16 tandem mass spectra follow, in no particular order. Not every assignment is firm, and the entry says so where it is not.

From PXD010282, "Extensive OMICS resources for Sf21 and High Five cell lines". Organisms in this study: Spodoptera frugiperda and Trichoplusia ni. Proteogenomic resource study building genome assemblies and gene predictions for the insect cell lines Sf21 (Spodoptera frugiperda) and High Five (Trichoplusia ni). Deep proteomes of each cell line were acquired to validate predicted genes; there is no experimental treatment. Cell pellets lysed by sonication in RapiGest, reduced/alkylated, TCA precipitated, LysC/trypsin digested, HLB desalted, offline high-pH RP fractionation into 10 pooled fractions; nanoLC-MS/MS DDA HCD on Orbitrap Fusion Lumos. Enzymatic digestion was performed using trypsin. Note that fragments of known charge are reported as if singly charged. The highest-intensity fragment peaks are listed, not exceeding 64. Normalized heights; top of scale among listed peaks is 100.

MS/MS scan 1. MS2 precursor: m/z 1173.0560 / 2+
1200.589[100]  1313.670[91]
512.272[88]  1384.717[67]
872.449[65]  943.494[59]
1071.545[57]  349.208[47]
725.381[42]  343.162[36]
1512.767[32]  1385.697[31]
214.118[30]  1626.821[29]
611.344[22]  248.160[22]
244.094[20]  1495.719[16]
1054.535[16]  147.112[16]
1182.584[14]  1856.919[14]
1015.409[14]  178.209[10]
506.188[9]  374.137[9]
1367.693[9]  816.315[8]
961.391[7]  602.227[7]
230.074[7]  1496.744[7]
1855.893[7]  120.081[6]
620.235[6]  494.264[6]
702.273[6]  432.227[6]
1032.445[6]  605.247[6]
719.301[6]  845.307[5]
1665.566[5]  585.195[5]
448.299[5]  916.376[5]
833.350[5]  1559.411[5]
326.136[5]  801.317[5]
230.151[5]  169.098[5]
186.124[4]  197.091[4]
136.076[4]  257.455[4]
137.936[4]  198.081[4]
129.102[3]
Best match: VNEFN[+0.9840]NNQALEQAFNVYTTK, 80% / VNEFNN[+0.9840]NQALEQAFNVYTTK, 15%
Protein: Atlastin-like isoform X1 (LOC113501762, A0A7E5WDP5); Protein's organism: Trichoplusia ni
Assignments for the leading candidate: 1200.59 [y10] | 1313.67 [y11] | 512.27 [y4] | 1384.72 [y12] | 872.45 [y7] | 943.49 [y8] | 1071.55 [y9] | 349.21 [y3] | 725.38 [y6] | 343.16 [b3] | 1512.77 [y13] | 214.12 [b2] | 1626.82 [y14] | 611.34 [y5] | 248.16 [y2] | 244.09 [int(NE)] | 1495.72 [y13-NH3] | 1054.54 [y9-NH3] | 147.11 [y1] | 1182.58 [y10-H2O] | 1015.41 [b9-NH3] | 506.19 [int(NEFN[+0.9840])] | 1367.69 [y12-NH3] | 816.32 [b7-NH3] | 961.39 [b8] | 1855.89 [y16] | 120.08 [F immonium] | 494.26 [y4-H2O] | 702.27 [b6-NH3] | 432.23 [int(AFNV)] | 1032.45 [b9] | 605.25 [b5] | 719.30 [b6] | 833.35 [b7] | 326.14 [b3-NH3] | 230.15 [y2-H2O] | 186.12 [a2] | 197.09 [b2-NH3] | 136.08 [Y immonium] | 129.10 [y1-H2O]

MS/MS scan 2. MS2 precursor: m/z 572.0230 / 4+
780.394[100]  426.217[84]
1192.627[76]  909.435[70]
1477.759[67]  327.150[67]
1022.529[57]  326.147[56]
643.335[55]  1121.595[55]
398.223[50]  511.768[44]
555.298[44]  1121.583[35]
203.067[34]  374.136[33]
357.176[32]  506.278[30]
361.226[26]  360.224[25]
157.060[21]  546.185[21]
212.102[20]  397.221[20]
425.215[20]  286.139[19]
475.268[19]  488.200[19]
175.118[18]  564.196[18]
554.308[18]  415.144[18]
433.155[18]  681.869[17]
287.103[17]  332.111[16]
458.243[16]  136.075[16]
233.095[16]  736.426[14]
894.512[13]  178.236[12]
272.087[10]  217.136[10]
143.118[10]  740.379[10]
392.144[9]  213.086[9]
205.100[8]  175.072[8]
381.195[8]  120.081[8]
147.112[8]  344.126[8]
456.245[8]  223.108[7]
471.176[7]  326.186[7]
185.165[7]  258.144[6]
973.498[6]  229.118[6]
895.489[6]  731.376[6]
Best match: SDETMMLN[+0.9840]GLAVIEHHMSLR, 90%
Monoisotopic mass: 2284.0650 Da; Error: -0.9 ppm; Explained intensity: 49%; Protein: EIF-2-alpha kinase activator GCN1 (LOC113504678, A0A7E5WRW0); Protein's organism: Trichoplusia ni
Assignments: 780.39 [y6] | 1192.63 [y10] | 909.44 [y7] | 1477.76 [y13] | 1022.53 [y8] | 643.34 [y5] | 511.77 [y8^2] | 1121.58 [y9] | 203.07 [b2] | 357.18 [int(N[+0.9840]GLA)] | 506.28 [y4] | 546.19 [b5-H2O] | 286.14 [int(LN[+0.9840]G)] | 175.12 [y1] | 564.20 [b5] | 415.14 [b4-H2O] | 433.16 [b4] | 681.87 [y12^2] | 332.11 [b3] | 233.10 [int(TM)] | 205.10 [int(TM-CO)] | 175.07 [a2] | 229.12 [int(LN[+0.9840])]

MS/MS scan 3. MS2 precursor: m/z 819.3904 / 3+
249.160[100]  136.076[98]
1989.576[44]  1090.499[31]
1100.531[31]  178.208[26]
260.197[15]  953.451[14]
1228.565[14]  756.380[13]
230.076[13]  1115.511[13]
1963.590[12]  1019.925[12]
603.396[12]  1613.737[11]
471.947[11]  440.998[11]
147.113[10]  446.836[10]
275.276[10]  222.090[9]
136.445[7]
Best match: LYN[+0.9840]NLAHC[+57.0215]QLQFNEYDATLK, 45% / LYNN[+0.9840]LAHC[+57.0215]QLQFNEYDATLK, 35% / LYNNLAHC[+57.0215]Q[+0.9840]LQFNEYDATLK, 5% / other, 15%
Assignments for the leading candidate: 249.16 [a2] | 136.08 [Y immonium] | 1090.50 [y18^2] | 1100.53 [y9] | 260.20 [y2] | 953.45 [y8] | 1228.57 [b10] | 230.08 [int(N[+0.9840]N)] | 1115.51 [b9] | 147.11 [y1]

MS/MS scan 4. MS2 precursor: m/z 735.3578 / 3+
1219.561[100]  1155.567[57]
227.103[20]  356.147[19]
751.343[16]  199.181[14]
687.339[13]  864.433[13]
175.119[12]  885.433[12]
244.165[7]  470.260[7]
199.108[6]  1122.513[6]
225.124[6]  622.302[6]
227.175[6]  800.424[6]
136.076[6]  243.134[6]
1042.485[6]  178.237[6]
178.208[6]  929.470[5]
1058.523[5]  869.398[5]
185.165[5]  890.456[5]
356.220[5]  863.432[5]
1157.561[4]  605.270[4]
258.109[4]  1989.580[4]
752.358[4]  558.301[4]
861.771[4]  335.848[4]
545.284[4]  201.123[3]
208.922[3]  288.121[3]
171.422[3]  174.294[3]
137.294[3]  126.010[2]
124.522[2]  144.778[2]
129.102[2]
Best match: ILSEANQEVPEELEQM[+15.9949]ATR at M+1, 90%
Monoisotopic mass: 2202.0474 Da; Explained intensity: 75%; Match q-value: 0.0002; Protein: RNA helicase (LOC113499171, A0A7E5W479); Protein's organism: Trichoplusia ni
Assignments: 1219.56 [y10] | 1155.57 [y10-CH4SO] | 227.10 [int(PE)] | 356.15 [int(PEE)] | 751.34 [y6] | 199.18 [a2] | 687.34 [y6-CH4SO] | 864.43 [y7] | 175.12 [y1] | 885.43 [b8] | 199.11 [int(PE-CO)] | 1122.51 [y9] | 225.12 [int(EL-H2O)] | 622.30 [y5] | 227.18 [b2] | 800.42 [y7-CH4SO] | 243.13 [int(EL)] | 929.47 [y8-CH4SO] | 605.27 [y5-NH3] | 258.11 [int(QE)] | 558.30 [y5-CH4SO] | 201.12 [int(LS)] | 288.12 [int(SEA)]

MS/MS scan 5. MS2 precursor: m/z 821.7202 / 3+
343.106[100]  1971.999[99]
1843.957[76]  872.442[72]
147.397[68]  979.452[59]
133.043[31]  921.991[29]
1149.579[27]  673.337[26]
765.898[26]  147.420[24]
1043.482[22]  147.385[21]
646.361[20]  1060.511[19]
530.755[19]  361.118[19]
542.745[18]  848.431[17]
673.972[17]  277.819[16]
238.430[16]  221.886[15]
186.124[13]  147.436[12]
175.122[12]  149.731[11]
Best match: EAC[+57.0215]MEVVDAITALPDSN[+0.9840]DRLSR, 85% / other, 15%
Monoisotopic mass: 2462.1417 Da; Error: -1.2 ppm; Explained intensity: 54%; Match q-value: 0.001; Protein: Ran GTPase-activating protein 1 isoform X1 (LOC113491648, A0A7E5V8A8); Protein's organism: Trichoplusia ni
Assignments: 343.11 [b3-H2O] | 1972.00 [y18] | 872.44 [y16^2] | 133.04 [C(cam) immonium] | 921.99 [y17^2] | 673.34 [y12^2] | 1043.48 [y9-NH3] | 646.36 [y5] | 1060.51 [y9] | 530.76 [y9^2] | 361.12 [b3] | 848.43 [y7] | 175.12 [y1]

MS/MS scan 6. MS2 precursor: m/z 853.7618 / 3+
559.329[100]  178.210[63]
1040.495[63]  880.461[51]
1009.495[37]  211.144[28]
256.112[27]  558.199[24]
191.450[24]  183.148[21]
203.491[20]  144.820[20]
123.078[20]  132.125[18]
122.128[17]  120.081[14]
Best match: VSGKPSEPEEPIEGLEGYTPAMIK at M+1, 60% / other, 40%
Assignments: 559.33 [y5] | 1040.50 [b10] | 880.46 [y8] | 1009.50 [y9] | 211.14 [int(PI)] | 183.15 [int(PI-CO)]

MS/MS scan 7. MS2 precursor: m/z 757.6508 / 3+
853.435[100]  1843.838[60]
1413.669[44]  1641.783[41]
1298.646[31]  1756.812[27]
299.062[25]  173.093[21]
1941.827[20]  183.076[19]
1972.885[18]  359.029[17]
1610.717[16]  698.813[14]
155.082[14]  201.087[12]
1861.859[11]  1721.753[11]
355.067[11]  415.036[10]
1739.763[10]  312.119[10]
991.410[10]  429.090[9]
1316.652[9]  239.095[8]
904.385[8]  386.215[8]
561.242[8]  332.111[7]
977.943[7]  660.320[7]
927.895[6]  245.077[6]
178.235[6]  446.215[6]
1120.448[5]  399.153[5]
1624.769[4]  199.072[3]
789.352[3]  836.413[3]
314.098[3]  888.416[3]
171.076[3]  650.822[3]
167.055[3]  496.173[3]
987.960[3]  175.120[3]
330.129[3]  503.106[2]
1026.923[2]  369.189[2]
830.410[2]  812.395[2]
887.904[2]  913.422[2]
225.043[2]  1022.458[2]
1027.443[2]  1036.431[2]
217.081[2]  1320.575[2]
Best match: EAESDEVDGRYS[+79.9663]PPC[+57.0215]LPNR, 95%
Monoisotopic mass: 2269.9311 Da; Error: -0.2 ppm; Explained intensity: 70%
Assignments: 853.44 [y7] | 1843.84 [y16-H3PO4] | 1413.67 [y12-H3PO4] | 1641.78 [y14-H3PO4] | 1298.65 [y11-H3PO4] | 1756.81 [y15-H3PO4] | 173.09 [a2] | 1941.83 [y16] | 183.08 [b2-H2O] | 1972.89 [y17-H3PO4] | 1610.72 [y13] | 698.81 [y11^2] | 201.09 [b2] | 1721.75 [y14-H2O] | 1739.76 [y14] | 312.12 [b3-H2O] | 386.22 [y3] | 332.11 [int(ESD)] | 927.90 [y15^2] | 245.08 [int(DE)] | 399.15 [b4-H2O] | 199.07 [int(ES-H2O)] | 836.41 [y7-NH3] | 314.10 [int(ESD-H2O)] | 175.12 [y1] | 330.13 [b3] | 1026.92 [y17-H2O^2] | 369.19 [y3-NH3] | 1022.46 [y18-H3PO4^2] | 217.08 [int(ES)]

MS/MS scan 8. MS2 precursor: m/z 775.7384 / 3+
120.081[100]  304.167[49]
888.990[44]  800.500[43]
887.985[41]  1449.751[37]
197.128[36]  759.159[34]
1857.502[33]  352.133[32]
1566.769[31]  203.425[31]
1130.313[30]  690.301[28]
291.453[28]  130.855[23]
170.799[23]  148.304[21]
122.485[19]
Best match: VGFM[+15.9949]VPVEGTTDQFLVGVERK at M+1, 60% / other, 40%
Assignments: 120.08 [F immonium] | 304.17 [b3] | 800.50 [y7] | 887.99 [y16^2] | 1449.75 [y13] | 352.13 [int(GFM[+15.9949])]

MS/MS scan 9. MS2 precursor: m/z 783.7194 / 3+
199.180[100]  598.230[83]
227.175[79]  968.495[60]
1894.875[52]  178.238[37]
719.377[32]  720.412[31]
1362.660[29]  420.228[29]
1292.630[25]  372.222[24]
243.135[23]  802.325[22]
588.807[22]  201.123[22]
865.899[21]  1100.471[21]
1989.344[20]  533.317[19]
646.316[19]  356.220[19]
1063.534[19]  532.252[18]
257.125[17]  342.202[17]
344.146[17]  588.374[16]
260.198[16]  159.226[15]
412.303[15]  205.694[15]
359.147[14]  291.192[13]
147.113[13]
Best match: ILEVM[+15.9949]QQEAN[+0.9840]NTNKGEIC[+57.0215]LK, 60% / ILEVM[+15.9949]QQEANNTN[+0.9840]KGEIC[+57.0215]LK, 30% / ILEVM[+15.9949]QQEANN[+0.9840]TNKGEIC[+57.0215]LK, 5%
Protein: Insulin-like growth factor 2 mRNA-binding protein 1 isoform X1 (LOC113494044, A0A7E5VI30); Protein's organism: Trichoplusia ni
Assignments for the leading candidate: 199.18 [a2] | 227.18 [b2] | 1894.88 [y16] | 719.38 [y6] | 1362.66 [y12] | 420.23 [y3] | 243.14 [int(LE)] | 588.81 [y10^2] | 865.90 [y15-NH3^2] | 533.32 [y4] | 646.32 [y11^2] | 356.22 [b3] | 257.13 [int(QQ)] | 342.20 [int(LEV)] | 260.20 [y2] | 147.11 [y1]

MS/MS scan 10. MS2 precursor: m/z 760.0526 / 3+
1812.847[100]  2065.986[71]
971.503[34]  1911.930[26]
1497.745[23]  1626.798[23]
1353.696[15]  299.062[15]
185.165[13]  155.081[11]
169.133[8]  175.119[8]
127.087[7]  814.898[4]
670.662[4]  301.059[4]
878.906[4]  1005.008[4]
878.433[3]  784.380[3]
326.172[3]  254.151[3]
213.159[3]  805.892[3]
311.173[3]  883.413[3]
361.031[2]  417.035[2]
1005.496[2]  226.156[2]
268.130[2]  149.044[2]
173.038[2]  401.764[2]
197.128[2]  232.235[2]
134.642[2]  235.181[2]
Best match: VIGPVGEEGSPGLDGIP[+15.9949]GQRGDR, 35% / other, 65%
Assignments: 1812.85 [y18] | 2065.99 [y21] | 971.50 [y9] | 1911.93 [y19] | 1497.75 [y15] | 1626.80 [y16] | 1353.70 [y13] | 185.17 [a2] | 155.08 [int(GP)] | 169.13 [int(PV-CO)] | 175.12 [y1] | 127.09 [int(GP-CO)] | 878.43 [y17^2] | 784.38 [y7-NH3] | 254.15 [int(GPV)] | 213.16 [b2] | 311.17 [int(GPVG)] | 197.13 [int(PV)]

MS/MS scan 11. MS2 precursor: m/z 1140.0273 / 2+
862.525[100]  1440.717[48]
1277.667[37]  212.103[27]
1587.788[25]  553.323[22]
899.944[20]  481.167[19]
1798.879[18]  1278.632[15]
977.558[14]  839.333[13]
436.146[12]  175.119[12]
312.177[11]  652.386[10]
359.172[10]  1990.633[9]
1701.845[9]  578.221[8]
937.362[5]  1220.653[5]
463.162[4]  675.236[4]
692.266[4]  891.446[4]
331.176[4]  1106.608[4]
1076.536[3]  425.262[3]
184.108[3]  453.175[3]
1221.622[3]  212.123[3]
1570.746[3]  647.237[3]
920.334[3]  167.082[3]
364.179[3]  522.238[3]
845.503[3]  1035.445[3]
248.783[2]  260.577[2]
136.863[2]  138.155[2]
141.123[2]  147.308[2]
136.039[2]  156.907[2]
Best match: DN[-17.0265]GPNPNFYGNEDPLVQIHR, 35% / DNGPN[-17.0265]PNFYGNEDPLVQIHR, 35% / other, 30%
Assignments for the leading candidate: 862.53 [y7] | 1440.72 [y12] | 1277.67 [y11] | 212.10 [int(PN)] | 1587.79 [y13] | 553.32 [y4] | 899.94 [y15^2] | 481.17 [b5] | 1798.88 [y15] | 977.56 [y8] | 839.33 [b8] | 175.12 [y1] | 312.18 [y2] | 652.39 [y5] | 359.17 [int(PNF)] | 1701.85 [y14] | 578.22 [b6] | 1220.65 [y10] | 463.16 [b5-H2O] | 675.24 [b7-NH3] | 692.27 [b7] | 891.45 [y15-NH3^2] | 1106.61 [y9] | 425.26 [y3] | 184.11 [int(PN-CO)] | 453.18 [a5] | 1570.75 [y13-NH3] | 522.24 [int(PNFY)] | 845.50 [y7-NH3]

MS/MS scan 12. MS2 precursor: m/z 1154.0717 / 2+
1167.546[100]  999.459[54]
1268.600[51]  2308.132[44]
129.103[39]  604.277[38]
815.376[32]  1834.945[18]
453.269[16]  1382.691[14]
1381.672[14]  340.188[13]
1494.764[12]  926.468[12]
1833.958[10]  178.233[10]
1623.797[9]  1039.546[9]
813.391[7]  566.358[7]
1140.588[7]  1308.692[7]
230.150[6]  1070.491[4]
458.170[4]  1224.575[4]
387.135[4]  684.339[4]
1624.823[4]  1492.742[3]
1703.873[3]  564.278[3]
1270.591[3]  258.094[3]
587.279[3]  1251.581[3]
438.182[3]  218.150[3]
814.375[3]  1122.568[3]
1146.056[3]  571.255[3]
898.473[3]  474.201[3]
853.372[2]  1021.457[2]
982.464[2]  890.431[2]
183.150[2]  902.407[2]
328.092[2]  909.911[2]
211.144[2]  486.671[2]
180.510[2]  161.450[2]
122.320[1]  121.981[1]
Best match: C[+39.9949]TTKPIEIITPAPSPNPC[+57.0215]EAK, 70% / other, 30%
Assignments: 1167.55 [y11] | 999.46 [y9] | 1268.60 [y12] | 129.10 [y1-H2O] | 604.28 [y5] | 815.38 [y7] | 453.27 [int(PIEI)] | 1381.67 [y13] | 340.19 [int(PIE)] | 1494.76 [y14] | 926.47 [b8] | 1833.96 [y17] | 1623.80 [y15] | 1039.55 [b9] | 813.39 [b7] | 566.36 [int(PIEII)] | 1140.59 [b10] | 1308.69 [b12] | 230.15 [int(TK)] | 1070.49 [y10] | 458.17 [int(PC[+57.0215]EA)] | 387.14 [int(PC[+57.0215]E)] | 684.34 [b6] | 1703.87 [b16] | 564.28 [int(PAPSPN)] | 258.09 [int(PC[+57.0215])] | 1251.58 [y12-NH3] | 218.15 [y2] | 1122.57 [b10-H2O] | 571.26 [b5] | 898.47 [a8] | 474.20 [b4] | 183.15 [int(PI-CO)] | 902.41 [y8] | 328.09 [b3-H2O] | 211.14 [int(PI)]

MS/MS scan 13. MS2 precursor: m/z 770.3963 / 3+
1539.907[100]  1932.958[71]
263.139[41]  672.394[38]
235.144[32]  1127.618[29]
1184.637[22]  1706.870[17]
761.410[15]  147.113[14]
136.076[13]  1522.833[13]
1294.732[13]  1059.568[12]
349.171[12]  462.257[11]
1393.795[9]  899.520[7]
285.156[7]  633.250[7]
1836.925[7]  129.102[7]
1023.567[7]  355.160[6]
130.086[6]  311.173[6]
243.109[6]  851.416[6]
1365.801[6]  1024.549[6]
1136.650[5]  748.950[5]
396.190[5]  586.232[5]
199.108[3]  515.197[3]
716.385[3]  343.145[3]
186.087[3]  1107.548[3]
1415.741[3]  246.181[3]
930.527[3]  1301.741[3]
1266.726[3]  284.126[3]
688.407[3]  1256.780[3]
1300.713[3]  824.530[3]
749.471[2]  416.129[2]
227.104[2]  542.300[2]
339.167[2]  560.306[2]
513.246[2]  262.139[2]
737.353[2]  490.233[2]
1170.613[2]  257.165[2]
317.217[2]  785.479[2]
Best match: VYLPEGAYDLQEEIKNDAIK at M+1, 99%
Monoisotopic mass: 2307.1634 Da; Explained intensity: 38%; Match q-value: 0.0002; Protein: Antichymotrypsin-2-like isoform X1 (LOC113492637, A0A7E5VCJ0); Protein's organism: Trichoplusia ni
Assignments: 1932.96 [y17] | 263.14 [b2] | 235.14 [a2] | 1706.87 [y15] | 147.11 [y1] | 136.08 [Y immonium] | 1059.57 [y9] | 633.25 [int(PEGAYD)] | 129.10 [y1-H2O] | 355.16 [int(PEGA)] | 130.09 [y1-NH3] | 1415.74 [y12] | 930.53 [y8] | 284.13 [int(PEG)] | 688.41 [y6] | 1300.71 [y11] | 542.30 [y5-H2O] | 560.31 [y5] | 1170.61 [y10-NH3]

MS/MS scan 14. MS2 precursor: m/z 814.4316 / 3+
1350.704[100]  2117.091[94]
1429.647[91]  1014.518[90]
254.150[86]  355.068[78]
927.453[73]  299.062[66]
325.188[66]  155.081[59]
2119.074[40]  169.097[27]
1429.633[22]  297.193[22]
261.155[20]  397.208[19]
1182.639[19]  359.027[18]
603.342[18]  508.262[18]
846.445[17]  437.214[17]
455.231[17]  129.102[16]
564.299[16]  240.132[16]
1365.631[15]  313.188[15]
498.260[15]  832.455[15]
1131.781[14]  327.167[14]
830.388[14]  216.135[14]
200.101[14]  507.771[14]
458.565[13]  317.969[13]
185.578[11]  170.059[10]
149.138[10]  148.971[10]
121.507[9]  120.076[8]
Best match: PGVAPAASQPSKPAPAPAAGDAASLNK, 90%
Monoisotopic mass: 2440.2710 Da; Error: +0.8 ppm; Explained intensity: 51%; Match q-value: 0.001; Protein: Bifunctional glutamate/proline--tRNA ligase (LOC113498448, A0A7E5W0U1); Protein's organism: Trichoplusia ni
Assignments: 1350.70 [y15] | 2117.09 [y23] | 1014.52 [y11] | 254.15 [b3] | 325.19 [b4] | 155.08 [b2] | 169.10 [int(AP)] | 297.19 [a4] | 261.16 [y2] | 603.34 [y6] | 846.45 [y9] | 129.10 [y1-H2O] | 240.13 [int(APA)] | 313.19 [int(PSK)] | 327.17 [int(PAAS)] | 216.14 [int(SK)] | 507.77 [y11^2]

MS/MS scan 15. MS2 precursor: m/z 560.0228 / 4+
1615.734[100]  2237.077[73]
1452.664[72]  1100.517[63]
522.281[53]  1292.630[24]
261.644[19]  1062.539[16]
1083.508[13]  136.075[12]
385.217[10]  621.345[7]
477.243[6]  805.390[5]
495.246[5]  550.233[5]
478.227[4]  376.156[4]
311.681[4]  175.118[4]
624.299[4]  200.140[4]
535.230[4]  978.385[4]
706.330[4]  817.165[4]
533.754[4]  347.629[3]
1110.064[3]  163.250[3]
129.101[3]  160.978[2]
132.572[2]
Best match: RLDHVYC[+57.0215]TETRPYNQGAR at M+1, 90%
Monoisotopic mass: 2235.0603 Da; Explained intensity: 59%; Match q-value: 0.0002
Assignments: 1615.73 [y13] | 1452.66 [y12] | 522.28 [b4] | 1292.63 [y11] | 261.64 [b4^2] | 1062.54 [y9] | 136.08 [Y immonium] | 385.22 [b3] | 621.35 [b5] | 805.39 [y7] | 175.12 [y1]

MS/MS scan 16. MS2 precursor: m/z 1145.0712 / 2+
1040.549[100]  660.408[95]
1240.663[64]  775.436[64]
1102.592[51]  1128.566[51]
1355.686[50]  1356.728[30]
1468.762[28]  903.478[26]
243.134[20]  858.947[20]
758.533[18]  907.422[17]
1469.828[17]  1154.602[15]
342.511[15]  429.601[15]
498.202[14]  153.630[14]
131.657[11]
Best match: IETNDTFLDSIHQN[+0.9840]AITSIR, 98%
Monoisotopic mass: 2288.1285 Da; Error: -0.3 ppm; Explained intensity: 66%; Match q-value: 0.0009
Assignments: 1040.55 [y9] | 660.41 [y6] | 1240.66 [y11] | 775.44 [y7] | 1355.69 [y12] | 1468.76 [y13] | 903.48 [y8] | 243.13 [b2] | 858.95 [y15^2] | 907.42 [b16^2]